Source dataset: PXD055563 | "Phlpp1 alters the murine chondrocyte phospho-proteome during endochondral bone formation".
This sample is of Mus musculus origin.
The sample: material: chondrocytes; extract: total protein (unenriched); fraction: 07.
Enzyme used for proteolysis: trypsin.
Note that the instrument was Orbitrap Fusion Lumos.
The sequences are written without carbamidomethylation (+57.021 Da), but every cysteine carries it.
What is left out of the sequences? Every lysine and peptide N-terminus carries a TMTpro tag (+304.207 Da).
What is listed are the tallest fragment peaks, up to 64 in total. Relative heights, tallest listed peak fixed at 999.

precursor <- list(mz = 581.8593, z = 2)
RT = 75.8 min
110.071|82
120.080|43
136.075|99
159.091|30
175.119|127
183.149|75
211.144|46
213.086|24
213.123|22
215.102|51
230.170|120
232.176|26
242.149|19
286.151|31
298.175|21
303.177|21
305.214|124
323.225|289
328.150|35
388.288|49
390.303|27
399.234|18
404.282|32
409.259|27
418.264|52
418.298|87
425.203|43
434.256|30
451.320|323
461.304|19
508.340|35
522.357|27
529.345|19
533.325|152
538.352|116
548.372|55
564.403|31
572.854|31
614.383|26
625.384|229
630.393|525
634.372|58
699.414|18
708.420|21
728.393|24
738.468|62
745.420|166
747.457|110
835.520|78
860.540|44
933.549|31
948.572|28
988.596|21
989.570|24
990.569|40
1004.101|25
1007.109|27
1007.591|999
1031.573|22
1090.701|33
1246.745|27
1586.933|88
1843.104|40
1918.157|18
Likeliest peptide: LN(deam)TLLQR (prob. 99%)
PTMs: deamidation on N2 | Molecular formula: C45[13C]7H92N12[15N]2O15 | Theoretical neutral mass: 1161.7042 Da | Error: -0.1 ppm | Intensity explained: 30% | Cleavages seen: 6 of 6 | Measured neutral mass: 1161.704 Da | Order taken from the database: none
Peak annotations:
* 175.119 = y1 +R
* 303.177 = y2 +Q
* 529.345 = y4 +LL
* 630.393 = y5 +T
* 745.420 = y6 +N(deam)
* 418.298 = b1 +L
* 533.325 = b2 +N(deam)
* 634.372 = b3 +T
* 747.457 = b4 +L
* 860.540 = b5 +L
* 988.596 = b6 +Q
* 286.151 = y2-NH3
* 399.234 = y3-NH3
* 728.393 = y6-NH3
* 390.303 = a1
* 572.854 = precursor-H2O^2+
* 305.214 = intact tag